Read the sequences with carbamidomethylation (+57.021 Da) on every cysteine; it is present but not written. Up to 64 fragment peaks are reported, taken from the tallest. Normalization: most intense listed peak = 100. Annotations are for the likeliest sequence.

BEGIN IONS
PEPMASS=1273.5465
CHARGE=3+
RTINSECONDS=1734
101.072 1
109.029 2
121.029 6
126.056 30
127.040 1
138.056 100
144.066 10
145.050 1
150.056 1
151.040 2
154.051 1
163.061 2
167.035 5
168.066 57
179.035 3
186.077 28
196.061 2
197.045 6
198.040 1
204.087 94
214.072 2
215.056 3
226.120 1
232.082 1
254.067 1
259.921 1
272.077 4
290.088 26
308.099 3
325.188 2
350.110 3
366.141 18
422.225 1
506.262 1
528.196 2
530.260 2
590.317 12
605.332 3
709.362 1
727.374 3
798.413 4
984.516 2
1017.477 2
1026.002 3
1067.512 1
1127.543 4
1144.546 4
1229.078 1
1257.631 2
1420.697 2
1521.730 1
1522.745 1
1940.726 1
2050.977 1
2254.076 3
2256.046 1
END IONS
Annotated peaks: 422.225 y4+, 590.317 y6+ +PA, 727.374 y7+ +H, 798.413 y8+ +A, 984.516 y10+ +SV, 1144.546 y11+ +C, 1257.631 y12+ +I, 1420.697 y13+ +Y, 1521.730 y14+ +T, 530.260 b5+, 709.362 y7-H2O+, 138.056 HexNAc fragment, 144.066 HexNAc fragment, 168.066 HexNAc-2H2O, 186.077 HexNAc-H2O, 204.087 HexNAc, 290.088 NeuGc-H2O, 308.099 NeuGc, 366.141 HexHexNAc, 528.196 Hex2HexNAc, 1026.002 Y0++, 1127.543 Y1++, 1229.078 Y2++, 2050.977 Y0+, 2254.076 Y1+, 506.262 int QTYI, 101.072 imm Q, 1522.745 y14+ M+1
Proposed sequence: SSLN(HexNAc4Hex4NeuGc1)QTYICSVAHPASSTK
Estimated confidence: 90%
Intensity explained: 81%; Bond coverage: 9 of 18; Organism: Equus caballus; Precursor neutral mass: 3817.618 Da; Order taken from the database: S1-Q5, S10-V11, P14-A15, S16-K19

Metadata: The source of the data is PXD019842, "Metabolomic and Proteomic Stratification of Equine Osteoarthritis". Organism of origin: Equus caballus. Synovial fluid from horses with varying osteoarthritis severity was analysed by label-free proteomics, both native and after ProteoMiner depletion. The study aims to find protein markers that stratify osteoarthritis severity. Recorded for this sample: material: synovial fluid; extract: native (no depletion). Enzyme used for proteolysis: trypsin. Which instrument? Q Exactive.